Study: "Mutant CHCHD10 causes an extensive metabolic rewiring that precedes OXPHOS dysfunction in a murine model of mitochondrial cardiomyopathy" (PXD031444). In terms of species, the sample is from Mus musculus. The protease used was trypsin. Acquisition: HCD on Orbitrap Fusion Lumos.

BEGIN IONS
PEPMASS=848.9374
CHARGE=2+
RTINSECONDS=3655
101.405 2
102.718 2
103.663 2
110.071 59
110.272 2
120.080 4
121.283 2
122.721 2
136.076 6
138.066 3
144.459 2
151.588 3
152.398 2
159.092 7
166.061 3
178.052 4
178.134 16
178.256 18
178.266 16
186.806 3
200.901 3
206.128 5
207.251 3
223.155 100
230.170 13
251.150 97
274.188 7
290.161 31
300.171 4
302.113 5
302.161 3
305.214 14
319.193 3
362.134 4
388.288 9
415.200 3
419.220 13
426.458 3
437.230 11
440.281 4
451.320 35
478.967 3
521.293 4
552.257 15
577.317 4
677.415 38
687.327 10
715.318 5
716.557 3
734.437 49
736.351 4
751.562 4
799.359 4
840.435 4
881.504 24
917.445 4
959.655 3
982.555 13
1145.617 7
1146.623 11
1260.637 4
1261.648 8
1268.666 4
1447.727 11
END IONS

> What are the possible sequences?
  HLWDYTFGPEK(tmtpro) (0.99)

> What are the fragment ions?
451.320 -> y1, 677.415 -> y3, 734.437 -> y4, 881.504 -> y5, 982.555 -> y6, 1145.617 -> y7, 1260.637 -> y8, 251.150 -> b2, 437.230 -> b3, 552.257 -> b4, 715.318 -> b5, 419.220 -> b3-H2O, 223.155 -> a2, 687.327 -> a5, 300.171 -> int(LW), 302.113 -> int(WD), 415.200 -> int(LWD), 110.071 -> Imm-H, 120.080 -> Imm-F, 136.076 -> Imm-Y, 159.092 -> Imm-W, 305.214 -> tag ion

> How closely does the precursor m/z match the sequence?
Calc. m/z 848.9364, error +1.2 ppm.

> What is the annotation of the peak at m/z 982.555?
The ion observed at m/z 982.555 is y6. It represents the last 6 residues (TFGPEK), charge 1+.